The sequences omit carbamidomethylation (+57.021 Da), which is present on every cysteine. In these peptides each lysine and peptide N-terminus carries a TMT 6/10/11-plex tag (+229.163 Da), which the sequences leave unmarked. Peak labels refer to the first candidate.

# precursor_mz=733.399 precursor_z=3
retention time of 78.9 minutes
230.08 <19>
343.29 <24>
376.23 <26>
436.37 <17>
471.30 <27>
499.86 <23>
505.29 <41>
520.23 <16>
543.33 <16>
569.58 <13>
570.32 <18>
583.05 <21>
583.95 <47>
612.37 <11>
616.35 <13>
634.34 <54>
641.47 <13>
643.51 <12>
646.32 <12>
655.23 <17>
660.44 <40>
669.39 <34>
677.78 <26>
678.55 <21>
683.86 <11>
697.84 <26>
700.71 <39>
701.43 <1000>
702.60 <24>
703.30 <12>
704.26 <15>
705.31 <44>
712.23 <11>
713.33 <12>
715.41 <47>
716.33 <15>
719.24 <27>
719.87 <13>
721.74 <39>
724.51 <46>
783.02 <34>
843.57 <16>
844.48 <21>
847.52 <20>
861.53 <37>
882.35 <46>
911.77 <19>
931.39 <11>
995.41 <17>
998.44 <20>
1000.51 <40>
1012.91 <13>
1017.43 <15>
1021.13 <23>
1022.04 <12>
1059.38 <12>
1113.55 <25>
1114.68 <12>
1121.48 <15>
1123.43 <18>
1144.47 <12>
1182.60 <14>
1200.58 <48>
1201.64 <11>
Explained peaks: 376.23 (y1 +K); 505.29 (y2 +E); 634.34 (y3 +E); 861.53 (y5 +QV); 499.86 (y6++ +H); 343.29 (b1 +L); 471.30 (b2 +Q); 1000.51 (b7); 1113.55 (b8 +L); 1200.58 (b9 +S); 669.39 (b10++ +H); 783.02 (b12++ +QV); 847.52 (b13++ +E); 715.41 (y4-H2O); 844.48 (y5-NH3); 660.44 (b10-H2O++); 724.51 (b11-H2O++); 716.33 (y4-H2O iso1); 1114.68 (b8 iso1); 1201.64 (b9 iso1)
ID: LQTQNGELSHQVEEK
Chance of being right: 0.99
Modified residues: only the fixed ones
Chemical formula: C88[13C]8H158N24[15N]2O32
Calculated monoisotopic mass: 2197.1745 Da
Explained intensity: 25%
Species: Mus musculus

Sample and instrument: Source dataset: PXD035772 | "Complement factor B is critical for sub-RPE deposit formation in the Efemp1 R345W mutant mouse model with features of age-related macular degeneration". The analysed material came from Mus musculus. Cleaved with trypsin. Fragmentation by CID; spectra measured on Orbitrap Fusion Lumos. Fragment m/z values are accurate only to about 0.5.